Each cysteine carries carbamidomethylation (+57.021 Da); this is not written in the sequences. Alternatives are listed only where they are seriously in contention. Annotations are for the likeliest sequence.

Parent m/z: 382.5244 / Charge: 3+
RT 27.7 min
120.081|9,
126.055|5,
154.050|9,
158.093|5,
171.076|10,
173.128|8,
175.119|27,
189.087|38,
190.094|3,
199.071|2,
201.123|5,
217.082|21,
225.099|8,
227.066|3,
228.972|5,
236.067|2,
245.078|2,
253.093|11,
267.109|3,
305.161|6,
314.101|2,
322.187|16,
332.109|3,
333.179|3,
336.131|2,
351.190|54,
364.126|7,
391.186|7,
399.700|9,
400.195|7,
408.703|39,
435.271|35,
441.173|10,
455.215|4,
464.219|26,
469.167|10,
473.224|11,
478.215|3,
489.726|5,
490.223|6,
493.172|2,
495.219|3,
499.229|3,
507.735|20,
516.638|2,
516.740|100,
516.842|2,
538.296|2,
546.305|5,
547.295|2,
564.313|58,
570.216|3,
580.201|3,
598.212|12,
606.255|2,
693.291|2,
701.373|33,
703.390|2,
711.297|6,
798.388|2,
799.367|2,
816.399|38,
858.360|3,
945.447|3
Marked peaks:
120.081 F immonium
158.093 y1-NH3
173.128 a2
175.119 y1
189.087 int SE-CO
199.071 int SE-H2O
201.123 b2
217.082 int SE
225.099 int DH-CO
227.066 int ED-H2O
245.078 int ED
253.093 int DH
267.109 int HE
305.161 y2-NH3
314.101 int SED-H2O
322.187 y2
332.109 int SED
351.190 y5^2
399.700 y6-H2O^2
408.703 y6^2
435.271 y3
464.219 y7-H2O^2
469.167 int SEDH
473.224 y7^2
495.219 int DHEL
507.735 y8-H2O^2
516.740 y8^2
546.305 y4-H2O
564.313 y4
701.373 y5
711.297 b6
798.388 y6-H2O
799.367 y6-NH3
816.399 y6
945.447 y7
Ranked matches:
1) ISEDHELFR	high
Formula: C50H76N14O17; Calculated mass: 1144.5513 Da; Residues whose order the peaks leave open: none

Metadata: Experimental condition: organism: Metallosphaera javensis and Candidatus Micrarchaeota ARM-1; material: whole cells; treatment: co-culture with symbiont ARM-1. Cleaved with trypsin. MS/MS on Orbitrap Exploris 480, fragmentation by HCD.